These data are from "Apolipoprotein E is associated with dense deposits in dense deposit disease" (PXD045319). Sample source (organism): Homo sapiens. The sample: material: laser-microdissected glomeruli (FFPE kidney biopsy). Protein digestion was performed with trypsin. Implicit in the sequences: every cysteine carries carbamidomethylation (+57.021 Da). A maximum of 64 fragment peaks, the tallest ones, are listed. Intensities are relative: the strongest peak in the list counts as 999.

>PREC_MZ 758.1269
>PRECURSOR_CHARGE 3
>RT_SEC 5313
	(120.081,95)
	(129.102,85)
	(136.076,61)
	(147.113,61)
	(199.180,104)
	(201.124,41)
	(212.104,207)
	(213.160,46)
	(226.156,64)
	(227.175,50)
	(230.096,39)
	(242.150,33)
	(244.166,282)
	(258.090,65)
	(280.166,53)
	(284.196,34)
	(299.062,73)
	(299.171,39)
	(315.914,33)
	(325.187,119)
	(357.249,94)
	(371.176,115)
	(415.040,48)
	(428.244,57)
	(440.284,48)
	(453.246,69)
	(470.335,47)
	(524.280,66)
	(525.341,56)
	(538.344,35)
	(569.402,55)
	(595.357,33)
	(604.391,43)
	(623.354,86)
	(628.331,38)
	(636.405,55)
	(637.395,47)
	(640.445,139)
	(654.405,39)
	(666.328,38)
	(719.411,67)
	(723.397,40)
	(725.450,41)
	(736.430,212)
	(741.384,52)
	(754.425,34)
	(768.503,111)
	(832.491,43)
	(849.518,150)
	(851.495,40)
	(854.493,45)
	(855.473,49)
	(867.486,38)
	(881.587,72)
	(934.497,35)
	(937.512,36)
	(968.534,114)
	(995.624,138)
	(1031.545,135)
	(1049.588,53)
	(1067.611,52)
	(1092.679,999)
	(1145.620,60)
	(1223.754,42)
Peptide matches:
1. LLGGVTIAQ[Deamidated]GGVLPNIQAVLLPK: firm
Modified residues: deamidation on Q9; Chemical formula: C105H182N26O29; Theoretical neutral mass: 2271.3566 Da; Mass error: +1.0 ppm; Share of listed intensity explained: 63%; Bond coverage: 17 of 22; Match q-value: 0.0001; Residues whose order the peaks leave open: G4-V5, T6-A8
Interpreted peaks:
- 147.113: y1
- 244.166: y2
- 357.249: y3
- 470.335: y4
- 569.402: y5
- 640.445: y6
- 768.503: y7
- 881.587: y8
- 995.624: y9
- 1092.679: y10
- 227.175: b2
- 284.196: b3
- 440.284: b5
- 725.450: b8
- 854.493: b9
- 968.534: b11
- 1067.611: b12
- 129.102: y1-H2O
- 226.156: y2-H2O
- 636.405: b7-H2O
- 1049.588: b12-H2O
- 199.180: a2
- 201.124: internal VT
- 212.104: internal PN
- 213.160: internal VL
- 242.150: internal IQ
- 299.171: internal QAV
- 325.187: internal LPN
- 453.246: internal PNIQ
- 524.280: internal PNIQA
- 623.354: internal PNIQAV